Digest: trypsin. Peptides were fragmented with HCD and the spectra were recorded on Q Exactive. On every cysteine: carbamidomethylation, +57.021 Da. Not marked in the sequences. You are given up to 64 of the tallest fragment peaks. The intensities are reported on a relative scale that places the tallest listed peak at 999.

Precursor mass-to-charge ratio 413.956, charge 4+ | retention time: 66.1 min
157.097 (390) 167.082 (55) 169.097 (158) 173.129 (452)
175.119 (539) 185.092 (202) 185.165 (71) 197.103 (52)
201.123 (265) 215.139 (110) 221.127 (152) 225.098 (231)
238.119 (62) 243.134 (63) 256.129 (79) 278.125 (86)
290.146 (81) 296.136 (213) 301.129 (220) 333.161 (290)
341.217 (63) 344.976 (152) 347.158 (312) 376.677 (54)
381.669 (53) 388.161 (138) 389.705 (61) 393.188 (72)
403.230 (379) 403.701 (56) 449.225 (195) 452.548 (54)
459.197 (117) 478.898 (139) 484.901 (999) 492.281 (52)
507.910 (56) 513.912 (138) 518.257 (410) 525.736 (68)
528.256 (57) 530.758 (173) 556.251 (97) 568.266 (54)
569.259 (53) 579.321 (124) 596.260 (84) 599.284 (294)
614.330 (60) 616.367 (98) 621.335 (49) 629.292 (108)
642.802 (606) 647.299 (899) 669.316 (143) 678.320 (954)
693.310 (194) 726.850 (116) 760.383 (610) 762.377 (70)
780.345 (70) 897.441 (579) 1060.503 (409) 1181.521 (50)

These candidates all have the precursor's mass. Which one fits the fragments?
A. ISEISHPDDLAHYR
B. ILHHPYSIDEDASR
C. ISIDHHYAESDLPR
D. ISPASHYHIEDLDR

ISPASHYHIEDLDR, candidate D. Matched b and y ions: 5 for A, 2 for B, 5 for C and 18 for D.

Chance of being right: 0.99
Ions assigned: y1+ at 175.119; y2+ at 290.146; y3+ at 403.230; y4+ at 518.257; y5+ at 647.299; y6+ at 760.383; y7+ at 897.441; y7++ at 449.225; y8+ at 1060.503; y8++ at 530.758; y9++ at 599.284; y10++ at 642.802; y11++ at 678.320; y11+++ at 452.548; y12++ at 726.850; y12+++ at 484.901; y13+++ at 513.912; b2+ at 201.123; y5-H2O+ at 629.292; y11-H2O++ at 669.316; a2+ at 173.129; int. SP-CO at 157.097; int. SP-H2O at 167.082; int. PA at 169.097; int. SP at 185.092; int. SH-CO at 197.103; int. IE-CO at 215.139; int. SH at 225.098; int. SPA-H2O at 238.119; int. IE at 243.134; int. SPA at 256.129; int. ASH-H2O at 278.125; int. ASH at 296.136; int. HY at 301.129; int. SHY at 388.161; int. PASH at 393.188; int. ASHY at 459.197; int. PASHY at 556.251; int. PASHYH at 693.310